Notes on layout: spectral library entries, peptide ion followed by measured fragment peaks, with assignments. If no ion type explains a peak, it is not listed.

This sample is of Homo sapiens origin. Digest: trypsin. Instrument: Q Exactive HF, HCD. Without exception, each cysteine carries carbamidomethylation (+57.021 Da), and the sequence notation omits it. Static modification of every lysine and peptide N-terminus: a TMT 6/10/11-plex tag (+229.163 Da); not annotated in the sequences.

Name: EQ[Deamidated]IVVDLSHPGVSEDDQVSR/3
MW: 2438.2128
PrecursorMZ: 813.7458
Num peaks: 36
110.072 100 Imm-H
155.081 15 int PG
158.092 7 y1-NH3
175.119 25 y1
215.103 4 int VD
230.170 28 whole tag
235.119 6 int HP
254.150 5 int PGV
262.151 5 y2
315.166 8 int QVS
331.217 4 a1
338.182 49 int LSH
359.212 10 b1
460.260 5 a2
472.251 4 y4-NH3
488.255 33 b2
489.277 28 y4
573.344 9 a3
601.339 47 b3
604.305 19 y5
654.302 5 y12-H2O^2+
672.414 5 a4
700.407 58 b4
719.332 9 y6
787.422 9 b13-H2O^2+
799.475 19 b5
848.374 6 y7
914.503 76 b6
935.405 20 y8
1027.586 13 b7
1034.474 5 y9
1091.495 20 y10
1096.608 14 b8-H2O
1114.618 11 b8
1170.537 6 y11-H2O
1188.549 58 y11
Certainty: secure

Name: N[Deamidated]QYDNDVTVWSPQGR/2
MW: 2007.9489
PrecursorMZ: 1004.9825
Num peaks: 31
112.087 3 Imm-R-NH3
136.076 7 Imm-Y
158.093 4 y1-NH3
159.092 11 Imm-W
175.119 12 y1
226.119 10 int PQ
230.170 48 whole tag
232.140 4 y2
283.140 5 int PQG
345.197 100 b1
440.225 14 y4-NH3
457.252 18 y4
473.255 14 b2
527.258 4 y5-NH3
544.284 14 y5
608.324 5 a3
730.363 9 y6
751.348 16 b4
829.430 9 y7
865.388 6 b5
930.479 4 y8
980.416 22 b6
1029.548 28 y9
1079.485 7 b7
1162.520 8 b8-H2O
1180.530 10 b8
1258.620 14 y11
1279.597 4 b9
1646.760 4 y14-H2O
1647.745 9 y14-NH3
1664.765 12 y14
Certainty: secure

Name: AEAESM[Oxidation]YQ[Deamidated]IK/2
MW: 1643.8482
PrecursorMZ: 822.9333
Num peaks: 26
136.076 8 Imm-Y
230.170 100 whole tag
273.212 16 a1
301.207 20 b1
376.276 49 y1
402.255 13 a2
430.250 34 b2
473.292 7 a3
489.360 22 y2
501.287 19 b3
602.335 11 a4
618.403 10 y3
630.330 28 b4
689.366 9 a5
717.361 21 b5
781.465 12 y4
790.932 51 parent-CH4SO^2+
800.399 16 b6-CH4SO
864.503 8 y5-CH4SO
951.534 11 y6-CH4SO
963.461 9 b7-CH4SO
1080.580 5 y7-CH4SO
1092.505 23 b8-CH4SO
1151.613 7 y8-CH4SO
1205.591 7 b9-CH4SO
1280.656 4 y9-CH4SO
Certainty: secure

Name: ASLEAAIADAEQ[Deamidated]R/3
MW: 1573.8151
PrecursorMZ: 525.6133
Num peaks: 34
112.087 2 Imm-R-NH3
157.134 10 int AI-CO
158.092 10 y1-NH3
159.076 6 int AD-CO
173.092 3 int EA-CO
175.119 35 y1
185.128 5 int AI
187.071 8 int AD
201.087 6 int EA
230.170 16 whole tag
258.109 4 int ADA
273.212 4 a1
286.151 4 y2-H2O
287.135 8 y2-NH3
301.207 10 b1
304.162 28 y2
316.114 3 int DAE
360.244 4 a2
388.239 23 b2
433.204 3 y3
473.329 10 a3
483.313 3 b3-H2O
501.323 32 b3
504.241 33 y4
602.371 13 a4
619.268 19 y5
630.366 100 b4
673.408 9 a5
690.305 31 y6
701.403 70 b5
744.445 7 a6
772.440 34 b6
803.388 8 y7
874.426 3 y8
Certainty: secure

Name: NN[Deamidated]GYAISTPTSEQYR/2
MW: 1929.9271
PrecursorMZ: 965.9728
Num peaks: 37
136.076 11 Imm-Y
158.092 10 y1-NH3
171.113 4 int TP-CO
175.119 18 y1
199.108 5 int TP
217.082 3 int SE
230.170 42 whole tag
292.129 4 int QY
316.218 14 a1
321.156 5 y2-NH3
338.182 4 y2
344.213 35 b1
415.182 4 int PTSE
442.213 4 b2-NH3
449.214 3 y3-NH3
459.240 100 b2
466.241 11 y3
516.262 7 b3
543.241 4 int PTSEQ
651.330 9 a4
679.325 12 b4
682.316 4 y5
722.367 6 a5
750.362 19 b5
835.451 3 a6
863.389 5 y7-NH3
863.445 8 b6
880.416 11 y7
932.468 4 b7-H2O
950.478 6 b7
1033.516 3 b8-H2O
1068.495 7 y9
1455.687 4 y13-NH3
1472.701 28 y13
1473.704 37 y13 iso1
1570.709 3 y14-NH3
1587.727 3 y14
Certainty: secure

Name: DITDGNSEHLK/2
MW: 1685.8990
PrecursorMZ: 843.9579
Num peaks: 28
110.072 35 Imm-H
223.155 4 int HL-CO
230.170 100 whole tag
251.150 6 int HL
345.197 83 b1
376.276 70 y1
430.286 20 a2
458.281 23 b2
489.360 41 y2
541.320 4 b3-H2O
559.329 11 b3
626.419 29 y3
674.355 53 b4
731.376 7 b5
755.463 7 y4
835.449 6 parent-NH3^2+
904.457 8 a7
914.441 6 b7-H2O
932.452 12 b7
1013.557 25 y7
1033.499 12 a8
1043.483 7 b8-H2O
1061.496 34 b8
1128.587 5 y8
1170.557 10 a9
1198.552 17 b9
1229.636 5 y9
1311.629 6 b10
Certainty: secure